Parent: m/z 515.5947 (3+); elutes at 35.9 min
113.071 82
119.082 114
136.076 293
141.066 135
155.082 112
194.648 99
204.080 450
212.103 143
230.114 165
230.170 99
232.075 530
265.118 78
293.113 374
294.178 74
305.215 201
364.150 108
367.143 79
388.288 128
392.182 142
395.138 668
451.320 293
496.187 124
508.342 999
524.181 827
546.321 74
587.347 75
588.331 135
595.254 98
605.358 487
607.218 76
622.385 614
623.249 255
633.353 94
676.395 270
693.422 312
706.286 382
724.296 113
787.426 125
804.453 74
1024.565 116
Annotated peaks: 451.32 y1 +K[+304.2071], 508.34 y2 +G, 622.39 y3 +N, 693.42 y4 +A, 232.08 b2 +C[+57.0215]A, 395.14 b3 +Y, 524.18 b4 +E, 623.25 b5 +V, 724.30 b6 +T, 605.36 y3-NH3, 676.40 y4-NH3, 804.45 y5-NH3, 706.29 b6-H2O, 204.08 a2, 367.14 a3, 496.19 a4, 595.25 a5, 212.10 TQ-H2O internal, 230.11 TQ internal, 265.12 YE-CO internal, 293.11 YE internal, 364.15 AYE internal, 392.18 YEV internal, 136.08 immonium Y, 305.22 cleaved tag
Possible identities:
1. C[+57.0215]AYEVTQANGK[+304.2071] - 0.99
Modified residues: carbamidomethylation on C1 and a TMTpro tag on K11; Precursor mass error: -0.2 ppm; From protein: Syntaxin-binding protein 1 (Stxbp1, P61765); Taxon: Rattus norvegicus

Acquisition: This sample is of Rattus norvegicus origin. Experimental condition: material: hippocampus; time: young adult (8 weeks old at start); tmt mix: ethanol gavage and water gavage rats; fraction: 12. Digestion was done with trypsin. The mass spectrometer used for acquisition was Q Exactive HF.